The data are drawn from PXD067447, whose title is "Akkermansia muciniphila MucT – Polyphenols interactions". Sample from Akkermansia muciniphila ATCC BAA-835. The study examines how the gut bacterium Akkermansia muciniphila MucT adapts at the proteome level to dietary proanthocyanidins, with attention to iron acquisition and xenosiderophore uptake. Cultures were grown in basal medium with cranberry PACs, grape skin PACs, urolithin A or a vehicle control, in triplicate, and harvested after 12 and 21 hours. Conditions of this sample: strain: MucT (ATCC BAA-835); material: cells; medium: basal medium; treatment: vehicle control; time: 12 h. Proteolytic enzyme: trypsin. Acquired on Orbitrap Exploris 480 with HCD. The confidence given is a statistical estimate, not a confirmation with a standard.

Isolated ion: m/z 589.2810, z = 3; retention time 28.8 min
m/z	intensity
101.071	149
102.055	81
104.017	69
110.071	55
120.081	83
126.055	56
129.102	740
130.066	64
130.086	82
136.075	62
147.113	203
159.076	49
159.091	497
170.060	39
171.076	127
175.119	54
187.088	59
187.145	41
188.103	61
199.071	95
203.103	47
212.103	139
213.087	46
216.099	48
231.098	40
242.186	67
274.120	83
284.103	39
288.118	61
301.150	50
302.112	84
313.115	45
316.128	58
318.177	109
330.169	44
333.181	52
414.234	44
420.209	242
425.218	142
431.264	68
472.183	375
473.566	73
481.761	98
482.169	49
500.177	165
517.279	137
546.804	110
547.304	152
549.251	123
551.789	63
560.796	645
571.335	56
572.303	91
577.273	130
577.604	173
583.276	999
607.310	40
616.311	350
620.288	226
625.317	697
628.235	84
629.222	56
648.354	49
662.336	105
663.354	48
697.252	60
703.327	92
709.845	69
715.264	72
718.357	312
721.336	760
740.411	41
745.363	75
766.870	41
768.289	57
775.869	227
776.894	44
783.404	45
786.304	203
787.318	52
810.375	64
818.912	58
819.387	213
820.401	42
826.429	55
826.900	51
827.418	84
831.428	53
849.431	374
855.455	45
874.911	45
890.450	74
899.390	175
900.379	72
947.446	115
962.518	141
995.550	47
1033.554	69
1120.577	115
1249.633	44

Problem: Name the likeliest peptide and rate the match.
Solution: QSDWESALKTAESGEK - very high, 99%

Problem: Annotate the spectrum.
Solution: {"147.113": "y1", "420.209": "y4", "549.251": "y5", "620.288": "y6", "721.336": "y7", "849.431": "y8", "425.218": "y8++", "962.518": "y9", "481.761": "y9++", "1033.554": "y10", "517.279": "y10++", "1120.577": "y11", "560.796": "y11++", "1249.633": "y12", "625.317": "y12++", "718.357": "y13++", "775.869": "y14++", "819.387": "y15++", "216.099": "b2", "129.102": "y1-H2O", "130.086": "y1-NH3", "130.066": "y2-NH3++", "703.327": "y7-H2O", "831.428": "y8-H2O", "551.789": "y11-H2O++", "616.311": "y12-H2O++", "709.845": "y13-NH3++", "766.870": "y14-H2O++", "199.071": "b2-NH3", "313.115": "b3-H2O", "500.177": "b4-NH3", "628.235": "b5-H2O", "629.222": "b5-NH3", "715.264": "b6-H2O", "786.304": "b7-H2O", "899.390": "b8-H2O", "900.379": "b8-NH3", "101.071": "a1", "188.103": "a2", "583.276": "parent-H2O+++", "159.076": "SA internal", "242.186": "LK internal", "274.120": "DW-CO internal", "288.118": "ESA internal", "302.112": "DW internal", "316.128": "WE internal", "102.055": "immonium E", "159.091": "immonium W"}

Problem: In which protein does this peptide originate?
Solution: Thioredoxin domain-containing protein (Amuc_1635, B2UM11), residues 36 to 51.

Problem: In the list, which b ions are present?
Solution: b2.

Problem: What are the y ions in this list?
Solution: y1, y4, y5, y6, y7, y8, y9, y10, y11, y12, y13, y14 and y15.

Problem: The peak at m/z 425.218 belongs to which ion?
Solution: The peak at m/z 425.218 belongs to y8++, i.e. the last 8 residues (KTAESGEK), charge 2+.